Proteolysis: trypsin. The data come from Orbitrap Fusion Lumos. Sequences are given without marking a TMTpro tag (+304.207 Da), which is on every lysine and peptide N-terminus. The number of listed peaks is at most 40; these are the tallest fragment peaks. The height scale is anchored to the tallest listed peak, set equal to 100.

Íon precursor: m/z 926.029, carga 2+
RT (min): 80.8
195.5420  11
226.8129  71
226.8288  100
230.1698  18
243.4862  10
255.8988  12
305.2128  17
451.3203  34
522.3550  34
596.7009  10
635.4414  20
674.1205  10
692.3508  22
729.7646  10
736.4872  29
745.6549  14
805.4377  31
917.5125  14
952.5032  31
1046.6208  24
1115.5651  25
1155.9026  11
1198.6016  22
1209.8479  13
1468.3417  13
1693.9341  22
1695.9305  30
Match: GESNLFYTLAK (0.99)
Modifications: only the fixed ones
Calculated mass: 1850.0435 Da
Share of listed intensity explained: 46%
Cleavages seen: 7 of 10
Residues the ladder does not order: G1-N4
Assignments:
195.5420  11 (unassigned)
226.8129  71 (unassigned)
226.8288  100 (unassigned)
230.1698  18 (unassigned)
243.4862  10 (unassigned)
255.8988  12 (unassigned)
305.2128  17 (tag ion)
451.3203  34 (y1)
522.3550  34 (y2)
596.7009  10 (unassigned)
635.4414  20 (y3)
674.1205  10 (unassigned)
692.3508  22 (b4)
729.7646  10 (unassigned)
736.4872  29 (y4)
745.6549  14 (unassigned)
805.4377  31 (b5)
917.5125  14 (p-NH3++)
952.5032  31 (b6)
1046.6208  24 (y6)
1115.5651  25 (b7)
1155.9026  11 (unassigned)
1198.6016  22 (b8-H2O)
1209.8479  13 (unassigned)
1468.3417  13 (unassigned)
1693.9341  22 (unassigned)
1695.9305  30 (unassigned)